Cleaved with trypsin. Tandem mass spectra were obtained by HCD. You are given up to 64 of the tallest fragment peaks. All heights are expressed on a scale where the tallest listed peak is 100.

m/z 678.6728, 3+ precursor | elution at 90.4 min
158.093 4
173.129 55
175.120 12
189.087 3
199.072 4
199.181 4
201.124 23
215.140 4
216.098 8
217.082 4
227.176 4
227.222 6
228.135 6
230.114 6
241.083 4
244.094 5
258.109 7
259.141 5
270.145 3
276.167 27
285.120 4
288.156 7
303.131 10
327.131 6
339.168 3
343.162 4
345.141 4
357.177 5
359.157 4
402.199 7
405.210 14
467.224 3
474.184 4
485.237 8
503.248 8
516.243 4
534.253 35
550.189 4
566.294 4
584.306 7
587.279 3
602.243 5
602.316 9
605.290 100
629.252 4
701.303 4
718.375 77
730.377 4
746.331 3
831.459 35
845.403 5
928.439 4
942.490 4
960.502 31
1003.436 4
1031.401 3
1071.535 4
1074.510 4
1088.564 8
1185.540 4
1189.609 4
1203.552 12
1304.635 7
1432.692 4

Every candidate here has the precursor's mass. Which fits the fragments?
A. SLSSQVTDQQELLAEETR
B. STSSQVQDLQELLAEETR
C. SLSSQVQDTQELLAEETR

Answer: C (SLSSQVQDTQELLAEETR). Number of matched b and y ions: 16 for A, 12 for B and 20 for C.

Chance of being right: 0.99
Peak identities:
605.290  y5+
718.375  y6+
173.129  a2+
831.459  y7+
534.253  y4+
960.502  y8+
276.167  y2+
201.124  b2+
405.210  y3+
175.120  y1+
1203.552  b11+
303.131  internal SSQ
602.316  b6+
503.248  b5+
216.098  internal SQ
1088.564  y9+
485.237  b5-H2O+
288.156  b3+
258.109  internal QE
584.306  b6-H2O+
402.199  internal SSQV
1304.635  y11+
327.131  internal QDT-H2O
230.114  internal TQ
228.135  internal QV
845.403  b8+
244.094  internal QD
357.177  b4-H2O+
259.141  y2-NH3+
1185.540  b11-H2O+
1432.692  y12+
345.141  internal QDT
359.157  internal TQE
1189.609  y10+
474.184  internal DTQE
158.093  y1-NH3+
942.490  y8-H2O+
217.082  internal DT
1071.535  y9-NH3+
199.072  internal DT-H2O
285.120  internal SSQ-H2O
1074.510  b10+
730.377  b7+
199.181  internal LL-CO
928.439  b9-H2O+
227.176  internal LL
516.243  y4-H2O+
343.162  internal VQD
270.145  b3-H2O+
587.279  y5-H2O+
189.087  internal DT-CO